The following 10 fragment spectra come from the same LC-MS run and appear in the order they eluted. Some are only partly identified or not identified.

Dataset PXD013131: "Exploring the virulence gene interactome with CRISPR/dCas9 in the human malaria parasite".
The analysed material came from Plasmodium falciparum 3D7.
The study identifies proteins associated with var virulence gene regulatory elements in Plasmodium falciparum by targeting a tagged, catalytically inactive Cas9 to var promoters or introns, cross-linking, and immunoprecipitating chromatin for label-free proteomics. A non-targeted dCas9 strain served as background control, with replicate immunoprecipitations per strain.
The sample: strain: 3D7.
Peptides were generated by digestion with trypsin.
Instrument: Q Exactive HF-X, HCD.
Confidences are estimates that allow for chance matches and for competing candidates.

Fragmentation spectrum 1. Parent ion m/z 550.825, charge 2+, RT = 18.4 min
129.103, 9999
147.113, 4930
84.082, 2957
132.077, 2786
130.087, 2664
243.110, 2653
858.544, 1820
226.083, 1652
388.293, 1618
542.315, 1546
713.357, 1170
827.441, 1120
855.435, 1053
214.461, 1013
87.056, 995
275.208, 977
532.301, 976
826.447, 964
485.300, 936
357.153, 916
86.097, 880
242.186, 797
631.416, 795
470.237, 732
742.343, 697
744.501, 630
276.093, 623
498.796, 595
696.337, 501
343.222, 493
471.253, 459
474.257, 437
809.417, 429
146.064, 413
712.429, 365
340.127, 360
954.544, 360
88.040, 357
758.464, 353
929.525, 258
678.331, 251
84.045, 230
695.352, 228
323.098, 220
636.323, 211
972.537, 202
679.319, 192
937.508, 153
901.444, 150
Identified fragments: {"147.113": "y1 +K", "275.208": "y2 +K", "388.293": "y3 +L", "631.416": "y5 +KD", "744.501": "y6 +L", "858.544": "y7 +N", "243.110": "b2 +NQ", "357.153": "b3 +N", "470.237": "b4 +L", "713.357": "b6 +KD", "826.447": "b7 +L", "954.544": "b8 +K", "129.103": "y1-H2O", "130.087": "y1-NH3", "226.083": "b2-NH3", "340.127": "b3-NH3", "695.352": "b6-H2O", "696.337": "b6-NH3", "809.417": "b7-NH3", "937.508": "b8-NH3", "87.056": "a1", "542.315": "precursor-NH3 2+", "242.186": "int(LK)", "84.045": "immonium Q-NH3", "84.082": "immonium K-NH3", "86.097": "immonium L/I", "88.040": "immonium D"}
Match: NQNLKDLKK
Posterior probability: 99%
Lower-ranked matches: n/a
Mods: none
Calculated monoisotopic mass: 1099.6350 Da
Organism: Plasmodium falciparum
Residues the ladder does not order: N1-Q2, K5-D6

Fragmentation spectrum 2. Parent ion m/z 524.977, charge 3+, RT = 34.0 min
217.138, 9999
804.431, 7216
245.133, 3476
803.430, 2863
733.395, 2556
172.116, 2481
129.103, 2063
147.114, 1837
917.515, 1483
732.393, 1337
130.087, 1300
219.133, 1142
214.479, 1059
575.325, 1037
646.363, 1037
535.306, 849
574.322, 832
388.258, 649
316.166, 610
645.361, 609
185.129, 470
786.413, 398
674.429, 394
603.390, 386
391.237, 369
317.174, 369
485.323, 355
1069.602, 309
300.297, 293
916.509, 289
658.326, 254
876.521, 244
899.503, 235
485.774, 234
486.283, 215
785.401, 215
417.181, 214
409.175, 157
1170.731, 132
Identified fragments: {"147.114": "y1 +K", "391.237": "y3 +IM", "603.390": "y5 +VI", "674.429": "y6 +A", "876.521": "y8 +TT", "485.323": "b4", "899.503": "b8", "485.774": "b9 2+ +A", "1069.602": "b10 +V", "535.306": "b10 2+", "129.103": "y1-H2O", "130.087": "y1-NH3"}
Match: ISRKPDTTAVIIMK
Posterior probability: 90%
Lower-ranked matches: n/a
Mods: none
Calculated monoisotopic mass: 1571.9069 Da
Organism: Plasmodium falciparum
Residues the ladder does not order: I1-K4, P5-D6, I12-M13

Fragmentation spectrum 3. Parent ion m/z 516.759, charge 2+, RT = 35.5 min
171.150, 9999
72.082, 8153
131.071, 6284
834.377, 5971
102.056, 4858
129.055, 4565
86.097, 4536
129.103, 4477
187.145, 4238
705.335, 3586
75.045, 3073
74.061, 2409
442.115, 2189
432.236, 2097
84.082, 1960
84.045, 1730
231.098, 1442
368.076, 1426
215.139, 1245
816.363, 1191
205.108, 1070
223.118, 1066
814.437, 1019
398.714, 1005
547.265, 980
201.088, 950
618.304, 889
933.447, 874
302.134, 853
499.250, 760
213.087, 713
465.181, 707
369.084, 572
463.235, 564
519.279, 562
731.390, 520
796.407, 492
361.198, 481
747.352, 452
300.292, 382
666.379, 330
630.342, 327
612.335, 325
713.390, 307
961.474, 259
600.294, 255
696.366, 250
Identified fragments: {"361.198": "y2 +WR", "432.236": "y3 +A", "547.265": "y4 +D", "618.304": "y5 +A", "705.335": "y6 +S", "834.377": "y7 +E", "933.447": "y8 +V", "600.294": "y5-H2O", "816.363": "y7-H2O", "171.150": "a2", "72.082": "immonium V", "84.045": "immonium E-H2O", "102.056": "immonium E"}
Match: VVESADAWR
Posterior probability: 99%
Lower-ranked matches: n/a
Mods: none
Calculated monoisotopic mass: 1031.5036 Da
Organism: Plasmodium falciparum
Residues the ladder does not order: W8-R9

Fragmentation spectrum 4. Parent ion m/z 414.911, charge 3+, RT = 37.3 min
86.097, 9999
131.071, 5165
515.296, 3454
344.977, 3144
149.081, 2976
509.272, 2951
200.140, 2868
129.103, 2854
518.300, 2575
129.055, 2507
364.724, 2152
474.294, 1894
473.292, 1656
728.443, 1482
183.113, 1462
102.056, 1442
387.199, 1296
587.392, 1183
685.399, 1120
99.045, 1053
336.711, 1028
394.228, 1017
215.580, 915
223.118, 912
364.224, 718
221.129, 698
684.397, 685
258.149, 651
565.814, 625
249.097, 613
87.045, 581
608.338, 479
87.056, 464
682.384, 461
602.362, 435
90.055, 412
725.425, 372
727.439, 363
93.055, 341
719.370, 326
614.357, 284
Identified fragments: {"515.296": "y4", "258.149": "y4 2+", "725.425": "y6 +PL", "518.300": "b4", "728.443": "b6 +PL", "364.724": "b6 2+", "129.103": "y1-H2O", "86.097": "immonium L/I", "102.056": "immonium E"}
Match: KIEFPLPDRK
Posterior probability: 60%
Lower-ranked matches: n/a

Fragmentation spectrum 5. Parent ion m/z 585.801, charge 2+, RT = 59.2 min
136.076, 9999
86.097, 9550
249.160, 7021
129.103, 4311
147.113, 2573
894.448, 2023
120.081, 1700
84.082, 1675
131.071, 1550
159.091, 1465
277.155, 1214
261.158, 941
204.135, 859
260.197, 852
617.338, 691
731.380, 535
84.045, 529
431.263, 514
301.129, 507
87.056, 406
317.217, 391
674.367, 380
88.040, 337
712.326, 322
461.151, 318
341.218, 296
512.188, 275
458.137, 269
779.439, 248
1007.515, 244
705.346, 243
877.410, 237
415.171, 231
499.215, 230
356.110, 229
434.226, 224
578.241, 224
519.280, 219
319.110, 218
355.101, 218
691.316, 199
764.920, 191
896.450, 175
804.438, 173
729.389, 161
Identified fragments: {"147.113": "y1 +K", "204.135": "y2 +G", "317.217": "y3 +L", "431.263": "y4 +N", "617.338": "y5 +W", "731.380": "y6 +N", "894.448": "y7 +Y", "1007.515": "y8 +I", "277.155": "b2 +YI", "129.103": "y1-H2O", "877.410": "y7-NH3", "249.160": "a2", "301.129": "int(NW)", "415.171": "int(NWN)", "84.082": "immonium K-NH3", "86.097": "immonium L/I", "87.056": "immonium N", "136.076": "immonium Y", "159.091": "immonium W"}
Match: YIYNWNLGK
Posterior probability: 99%
Lower-ranked matches: n/a
Mods: none
Calculated monoisotopic mass: 1169.5869 Da
Residues the ladder does not order: none

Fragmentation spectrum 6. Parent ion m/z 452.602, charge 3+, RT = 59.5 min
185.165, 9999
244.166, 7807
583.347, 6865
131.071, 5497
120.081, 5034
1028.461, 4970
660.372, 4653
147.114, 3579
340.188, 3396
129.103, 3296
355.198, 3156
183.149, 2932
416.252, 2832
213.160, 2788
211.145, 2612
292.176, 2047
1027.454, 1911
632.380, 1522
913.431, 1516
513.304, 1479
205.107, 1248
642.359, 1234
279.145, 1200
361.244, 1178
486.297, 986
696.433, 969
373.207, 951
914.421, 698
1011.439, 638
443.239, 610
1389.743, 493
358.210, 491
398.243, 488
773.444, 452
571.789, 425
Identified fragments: {"147.114": "y1 +K", "244.166": "y2 +P", "373.207": "y3 +E", "486.297": "y4 +I", "583.347": "y5 +P", "292.176": "y5 2+", "696.433": "y6 +L", "416.252": "b4", "513.304": "b5 +P", "660.372": "b6 +F", "773.444": "b7 +L", "129.103": "y1-H2O", "355.198": "y3-H2O", "398.243": "b4-H2O", "642.359": "b6-H2O", "632.380": "a6", "183.149": "int(LP-CO)", "211.145": "int(LP)", "340.188": "int(PIE)", "120.081": "immonium F"}
Match: KSSLPFLPIEPK
Posterior probability: 99%
Lower-ranked matches: n/a
Mods: none
Calculated monoisotopic mass: 1354.7860 Da
Organism: Plasmodium falciparum
Residues the ladder does not order: K1-L4

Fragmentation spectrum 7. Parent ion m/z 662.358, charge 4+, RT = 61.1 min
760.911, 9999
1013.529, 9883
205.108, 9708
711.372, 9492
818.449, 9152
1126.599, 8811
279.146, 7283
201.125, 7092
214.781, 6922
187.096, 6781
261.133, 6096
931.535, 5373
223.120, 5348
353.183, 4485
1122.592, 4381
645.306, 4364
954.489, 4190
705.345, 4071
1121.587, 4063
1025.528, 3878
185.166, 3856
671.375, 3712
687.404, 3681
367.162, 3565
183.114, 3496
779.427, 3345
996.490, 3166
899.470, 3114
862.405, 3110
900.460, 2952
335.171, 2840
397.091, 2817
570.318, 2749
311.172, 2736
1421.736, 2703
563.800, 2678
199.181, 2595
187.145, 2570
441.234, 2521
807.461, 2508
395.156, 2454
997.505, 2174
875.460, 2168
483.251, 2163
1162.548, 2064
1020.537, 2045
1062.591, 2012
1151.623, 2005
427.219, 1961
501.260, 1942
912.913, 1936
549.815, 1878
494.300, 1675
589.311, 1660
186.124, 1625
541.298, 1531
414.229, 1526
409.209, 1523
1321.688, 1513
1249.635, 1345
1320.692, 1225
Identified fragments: {"1020.537": "y8", "1121.587": "y9 +T", "1249.635": "y10 +Q", "1320.692": "y11 +A", "1421.736": "y12 +T", "711.372": "y12 2+", "760.911": "y13 2+ +V", "570.318": "b5", "671.375": "b6 +T", "899.470": "b8 +LD", "1013.529": "b9 +N", "1126.599": "b10 +I", "563.800": "b10 2+", "875.460": "y7-NH3", "441.234": "b8-H2O 2+", "996.490": "b9-NH3", "1122.592": "y9 iso1", "1321.688": "y11 iso1"}
Match: LKDNVTLDNIVTAQTQNFNKEIK
Posterior probability: 90%
Lower-ranked matches: n/a
Mods: none
Calculated monoisotopic mass: 2645.4024 Da
Organism: Plasmodium falciparum
Residues the ladder does not order: L1-V5, L7-D8, Q16-K23

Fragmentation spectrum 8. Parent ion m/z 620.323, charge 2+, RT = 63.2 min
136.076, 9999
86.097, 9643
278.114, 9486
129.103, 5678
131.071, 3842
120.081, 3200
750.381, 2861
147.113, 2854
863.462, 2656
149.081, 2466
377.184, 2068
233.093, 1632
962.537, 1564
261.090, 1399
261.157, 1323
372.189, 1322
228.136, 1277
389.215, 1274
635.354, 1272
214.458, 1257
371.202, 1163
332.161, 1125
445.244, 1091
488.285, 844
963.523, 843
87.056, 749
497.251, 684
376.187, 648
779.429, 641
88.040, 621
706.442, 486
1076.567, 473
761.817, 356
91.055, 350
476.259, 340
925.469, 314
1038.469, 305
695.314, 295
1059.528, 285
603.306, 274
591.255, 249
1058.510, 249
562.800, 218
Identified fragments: {"147.113": "y1 +K", "261.157": "y2 +N", "389.215": "y3 +Q", "488.285": "y4 +V", "635.354": "y5 +F", "750.381": "y6 +D", "863.462": "y7 +I", "962.537": "y8 +V", "278.114": "b2 +YN", "377.184": "b3 +V", "129.103": "y1-H2O", "372.189": "y3-NH3", "261.090": "b2-NH3", "228.136": "int(VQ)", "376.187": "int(IDF)", "86.097": "immonium L/I", "87.056": "immonium N", "88.040": "immonium D", "120.081": "immonium F", "136.076": "immonium Y"}
Match: YNVIDFVQNK
Posterior probability: 99%
Lower-ranked matches: n/a
Mods: none
Calculated monoisotopic mass: 1238.6295 Da
Organism: Plasmodium falciparum
Residues the ladder does not order: Y1-N2

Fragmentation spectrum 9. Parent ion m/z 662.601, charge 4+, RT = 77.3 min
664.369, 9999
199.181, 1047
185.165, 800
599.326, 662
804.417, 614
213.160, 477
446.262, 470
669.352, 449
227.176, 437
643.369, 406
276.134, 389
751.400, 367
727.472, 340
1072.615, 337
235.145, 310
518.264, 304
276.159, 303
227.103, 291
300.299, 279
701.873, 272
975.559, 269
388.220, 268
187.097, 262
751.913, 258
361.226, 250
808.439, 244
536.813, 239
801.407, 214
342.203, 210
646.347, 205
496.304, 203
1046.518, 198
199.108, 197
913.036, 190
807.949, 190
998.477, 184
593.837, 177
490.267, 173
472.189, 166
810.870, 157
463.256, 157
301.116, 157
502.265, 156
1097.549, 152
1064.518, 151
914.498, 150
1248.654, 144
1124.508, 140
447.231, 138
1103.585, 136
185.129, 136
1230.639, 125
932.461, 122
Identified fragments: {"975.559": "y8", "1072.615": "y9 +P", "536.813": "y9 2+", "593.837": "y10 2+ +N", "701.873": "y12 2+ +TD", "751.400": "y13 2+ +V", "807.949": "y14 2+ +L", "213.160": "b2 +LV", "185.165": "a2"}
Match: LVSVPEMNYLVTDNPPKGELYLR
Posterior probability: 90%
Lower-ranked matches: n/a
Mods: none
Calculated monoisotopic mass: 2646.3727 Da
Organism: Plasmodium falciparum
Residues the ladder does not order: L1-V2, S3-Y9, T12-D13, P16-R23

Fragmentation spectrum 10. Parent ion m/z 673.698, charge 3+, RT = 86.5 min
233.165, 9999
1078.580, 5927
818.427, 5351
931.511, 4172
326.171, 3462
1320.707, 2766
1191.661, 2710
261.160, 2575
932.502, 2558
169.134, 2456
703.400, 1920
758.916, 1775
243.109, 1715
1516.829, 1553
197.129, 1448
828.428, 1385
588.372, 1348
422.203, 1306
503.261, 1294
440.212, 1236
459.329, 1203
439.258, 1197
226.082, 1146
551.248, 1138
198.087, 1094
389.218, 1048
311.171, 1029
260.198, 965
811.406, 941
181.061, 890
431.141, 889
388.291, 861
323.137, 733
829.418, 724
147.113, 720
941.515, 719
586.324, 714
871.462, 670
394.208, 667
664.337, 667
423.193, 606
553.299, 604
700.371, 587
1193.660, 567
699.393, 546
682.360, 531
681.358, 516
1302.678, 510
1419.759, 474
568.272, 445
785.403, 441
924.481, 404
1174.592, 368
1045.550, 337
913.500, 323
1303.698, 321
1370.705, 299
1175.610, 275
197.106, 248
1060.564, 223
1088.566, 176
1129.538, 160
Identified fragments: {"147.113": "y1 +K", "260.198": "y2 +L", "388.291": "y3 +K", "459.329": "y4 +A", "588.372": "y5 +E", "703.400": "y6 +D", "818.427": "y7 +D", "931.511": "y8 +I", "1078.580": "y9 +F", "1191.661": "y10 +I", "1320.707": "y11 +E", "1516.829": "y13 +PV", "758.916": "y13 2+", "261.160": "b2 +FL", "389.218": "b3 +Q", "503.261": "b4 +N", "828.428": "b7 +PVE", "941.515": "b8 +I", "913.500": "y8-H2O", "1060.564": "y9-H2O", "871.462": "y15-NH3 2+", "682.360": "b6-NH3", "811.406": "b7-NH3", "924.481": "b8-NH3", "233.165": "a2", "169.134": "int(PV-CO)", "197.129": "int(PV)", "243.109": "int(QN)", "311.171": "int(NPV)", "326.171": "int(PVE)", "431.141": "int(DDEA)", "439.258": "int(PVEI)", "440.212": "int(NPVE)", "586.324": "int(PVEIF)"}
Match: FLQNPVEIFIDDEAKLK
Posterior probability: 99%
Lower-ranked matches: n/a
Mods: none
Calculated monoisotopic mass: 2018.0724 Da
Organism: Plasmodium falciparum
Residues the ladder does not order: F1-L2, P5-V6